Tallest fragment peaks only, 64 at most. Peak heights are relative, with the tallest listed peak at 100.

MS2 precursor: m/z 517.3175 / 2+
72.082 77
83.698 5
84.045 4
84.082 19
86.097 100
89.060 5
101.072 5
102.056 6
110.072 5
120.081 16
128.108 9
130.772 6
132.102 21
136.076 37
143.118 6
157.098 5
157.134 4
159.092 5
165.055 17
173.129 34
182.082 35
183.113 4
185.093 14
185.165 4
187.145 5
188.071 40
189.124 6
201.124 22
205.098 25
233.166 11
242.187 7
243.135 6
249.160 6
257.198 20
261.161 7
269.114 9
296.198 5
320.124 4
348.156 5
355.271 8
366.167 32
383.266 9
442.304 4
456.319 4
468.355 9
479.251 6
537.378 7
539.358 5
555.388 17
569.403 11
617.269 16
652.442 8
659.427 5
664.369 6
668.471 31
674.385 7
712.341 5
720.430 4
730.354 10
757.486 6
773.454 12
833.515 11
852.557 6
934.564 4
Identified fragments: 182.08 [y(1) +Y], 269.11 [y(2) +S], 366.17 [y(3) +P], 479.25 [y(4) +L], 720.43 [y(6) +KI], 833.52 [y(7) +L], 934.56 [y(8) +T], 201.12 [b(2) +VT], 442.30 [b(4) +LK], 555.39 [b(5) +I], 668.47 [b(6) +L], 383.27 [b(7)^2 +P], 852.56 [b(8) +S], 348.16 [y(3)-H2O], 183.11 [b(2)-H2O], 296.20 [b(3)-H2O], 537.38 [b(5)-H2O], 173.13 [a(2)], 157.10 [internal-PS-CO], 185.09 [internal-PS], 242.19 [internal-LK], 355.27 [internal-LKI], 456.32 [internal-TLKI], 468.36 [internal-LKIL], 72.08 [imm(V)], 84.08 [imm(K-NH3)], 86.10 [imm(L/I)], 136.08 [imm(Y)]
Candidates:
- VTLKILPSY - 99%
Mods: none; Calculated mass: 1032.6219 Da; Intensity explained: 61%; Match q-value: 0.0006; Protein: Protein PALS2 (PALS2, Q9NZW5); Location: 201-209; Precursor neutral mass: 1032.620 Da

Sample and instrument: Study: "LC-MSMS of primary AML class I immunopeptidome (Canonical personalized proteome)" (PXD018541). Sampled organism(s): Homo sapiens. The study sought tumor-specific antigens for an anti-leukemia vaccine by deep profiling of MHC class I-presented peptides from primary acute myeloid leukemia samples of 19 patients. Immunopeptidomes were searched against personalized canonical proteomes derived from each patient's RNA sequencing. One patient sample was expanded as a xenograft tumor in immunodeficient mice. Experimental condition: material: leukemic blasts; clinical group: acute myeloid leukemia; extract: MHC class I peptides. The peptides under study were measured in the absence of a protease digestion step. The peptides were measured on Q Exactive HF.